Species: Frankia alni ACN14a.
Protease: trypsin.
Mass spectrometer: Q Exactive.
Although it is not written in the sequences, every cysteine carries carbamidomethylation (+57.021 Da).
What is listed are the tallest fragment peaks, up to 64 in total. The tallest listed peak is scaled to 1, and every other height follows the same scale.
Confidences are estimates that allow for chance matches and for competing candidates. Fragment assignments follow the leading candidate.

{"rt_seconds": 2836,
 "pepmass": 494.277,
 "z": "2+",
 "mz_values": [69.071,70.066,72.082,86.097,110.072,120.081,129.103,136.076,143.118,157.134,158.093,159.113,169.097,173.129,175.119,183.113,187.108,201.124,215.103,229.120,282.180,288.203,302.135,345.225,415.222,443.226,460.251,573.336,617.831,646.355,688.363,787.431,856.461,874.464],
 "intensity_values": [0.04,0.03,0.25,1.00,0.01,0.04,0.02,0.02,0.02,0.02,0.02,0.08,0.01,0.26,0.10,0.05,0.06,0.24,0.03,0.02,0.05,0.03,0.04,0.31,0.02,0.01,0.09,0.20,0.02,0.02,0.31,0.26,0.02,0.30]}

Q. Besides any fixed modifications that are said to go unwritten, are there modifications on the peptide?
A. No, nothing to report.

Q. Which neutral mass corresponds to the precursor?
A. 986.539 Da; that is (m/z − 1.00728) times 2.

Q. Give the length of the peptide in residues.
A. Peptide length = 9 residues.

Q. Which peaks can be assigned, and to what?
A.
- imm. V, 72.082
- imm. L/I, 86.097
- y1-NH3, 158.093
- internal SV-CO, 159.113
- internal SV-H2O, 169.097
- a2, 173.129
- y1, 175.119
- b2-H2O, 183.113
- internal SV, 187.108
- b2, 201.124
- internal VD, 215.103
- internal DL, 229.120
- b3-H2O, 282.180
- y2, 288.203
- internal SVD, 302.135
- y3, 345.225
- b4, 415.222
- y4-NH3, 443.226
- y4, 460.251
- y5, 573.336
- y6, 688.363
- y7, 787.431
- y8-H2O, 856.461
- y8, 874.464

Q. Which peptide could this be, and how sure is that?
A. ISVDLDGLR, high